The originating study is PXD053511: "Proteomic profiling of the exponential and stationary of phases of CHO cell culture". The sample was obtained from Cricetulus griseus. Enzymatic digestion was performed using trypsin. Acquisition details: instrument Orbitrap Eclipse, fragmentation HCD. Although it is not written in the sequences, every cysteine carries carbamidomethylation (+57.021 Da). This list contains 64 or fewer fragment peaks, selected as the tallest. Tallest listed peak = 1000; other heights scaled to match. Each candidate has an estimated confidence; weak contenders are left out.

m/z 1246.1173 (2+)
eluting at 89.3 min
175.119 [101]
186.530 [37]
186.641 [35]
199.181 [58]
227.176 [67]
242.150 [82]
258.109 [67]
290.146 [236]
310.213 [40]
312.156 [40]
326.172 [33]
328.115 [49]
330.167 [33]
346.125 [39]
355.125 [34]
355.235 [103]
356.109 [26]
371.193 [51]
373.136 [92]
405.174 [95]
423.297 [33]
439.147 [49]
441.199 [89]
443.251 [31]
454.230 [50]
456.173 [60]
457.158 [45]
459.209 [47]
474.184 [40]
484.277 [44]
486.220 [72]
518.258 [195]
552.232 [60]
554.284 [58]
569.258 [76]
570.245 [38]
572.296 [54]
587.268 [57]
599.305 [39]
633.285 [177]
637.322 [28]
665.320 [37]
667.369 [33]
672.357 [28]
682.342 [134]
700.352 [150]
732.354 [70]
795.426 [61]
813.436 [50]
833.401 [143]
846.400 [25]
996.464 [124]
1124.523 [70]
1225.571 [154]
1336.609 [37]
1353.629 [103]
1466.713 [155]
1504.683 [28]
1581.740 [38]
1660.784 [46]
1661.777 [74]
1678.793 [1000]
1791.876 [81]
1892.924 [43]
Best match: ILQEDTLPDLQTQYTVDIDDR, probability 0.99
Elemental formula: C107H171N27O41 | Precursor error: +3.0 ppm | Intensity explained: 82% | Bond coverage: 19 of 20 | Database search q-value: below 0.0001 | Precursor neutral mass: 2490.220 Da
Assigned peaks: 175.12 = y1; 199.18 = a2; 227.18 = b2; 242.15 = internal LQ; 258.11 = internal QE; 290.15 = y2; 312.16 = internal DTL-18; 326.17 = internal LPD; 328.12 = internal EDT-18; 330.17 = internal DTL; 346.13 = internal EDT; 355.13 = internal QED-18; 355.24 = b3; 371.19 = internal LQE; 373.14 = internal QED; 405.17 = y3; 454.23 = internal PDLQ; 459.21 = internal EDTL; 474.18 = internal QEDT; 484.28 = b4; 486.22 = internal LQED; 518.26 = y4; 599.31 = b5; 633.29 = y5; 672.36 = a6; 682.34 = b6-18; 700.35 = b6; 732.35 = y6; 795.43 = b7-18; 813.44 = b7; 833.40 = y7; 996.46 = y8; 1124.52 = y9; 1225.57 = y10; 1336.61 = y11-17; 1353.63 = y11; 1466.71 = y12; 1581.74 = y13; 1660.78 = y14-18; 1661.78 = y14-17; 1678.79 = y14; 1791.88 = y15; 1892.92 = y16